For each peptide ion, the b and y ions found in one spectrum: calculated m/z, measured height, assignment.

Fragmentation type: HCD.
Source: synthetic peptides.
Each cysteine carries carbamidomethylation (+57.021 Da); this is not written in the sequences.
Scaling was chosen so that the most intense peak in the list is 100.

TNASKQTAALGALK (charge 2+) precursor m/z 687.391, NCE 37
147.113	52 [y1]
216.098	100 [b2]
260.197	41 [y2]
287.135	44 [b3]
331.234	13 [y3]
374.167	7 [b4]
388.255	46 [y4]
500.811	5 [y10^2+]
501.340	26 [y5]
502.262	3 [b5]
544.327	4 [y11^2+]
572.377	20 [y6]
579.846	6 [y12^2+]
630.321	12 [b6]
636.867	5 [y13^2+]
643.414	23 [y7]
731.368	4 [b7]
744.461	41 [y8]
802.405	6 [b8]
872.520	35 [y9]
1000.615	14 [y10]
1043.548	4 [b11]
1087.647	14 [y11]
1114.585	5 [b12]
1158.684	9 [y12]

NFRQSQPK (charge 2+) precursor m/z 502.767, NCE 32
147.113	13 [y1]
244.166	81 [y2]
262.119	4 [b2]
317.159	3 [b5^2+]
381.188	3 [b6^2+]
418.220	5 [b3]
445.746	3 [y7^2+]
459.256	2 [y4]
546.278	5 [b4]
587.315	3 [y5]
633.310	13 [b5]
743.416	5 [y6]
761.369	100 [b6]

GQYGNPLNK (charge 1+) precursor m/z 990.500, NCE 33
186.087	9 [b2]
261.156	34 [y2]
349.151	5 [b3]
374.240	6 [y3]
406.172	3 [b4]
471.293	100 [y4]
520.215	8 [b5]
585.336	7 [y5]
617.268	6 [b6]
642.357	9 [y6]
730.352	10 [b7]
805.420	13 [y7]
844.395	3 [b8]

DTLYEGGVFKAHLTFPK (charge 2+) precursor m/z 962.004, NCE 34
147.113	27 [y1]
217.082	40 [b2]
244.166	100 [y2]
330.166	30 [b3]
391.234	20 [y3]
492.282	10 [y4]
493.229	6 [b4]
605.366	7 [y5]
622.272	3 [b5]
736.315	3 [b7]
742.425	10 [y6]
813.462	9 [y7]
835.383	3 [b8]
941.557	6 [y8]
1088.625	6 [y9]
1301.736	6 [y12]
1430.779	3 [y13]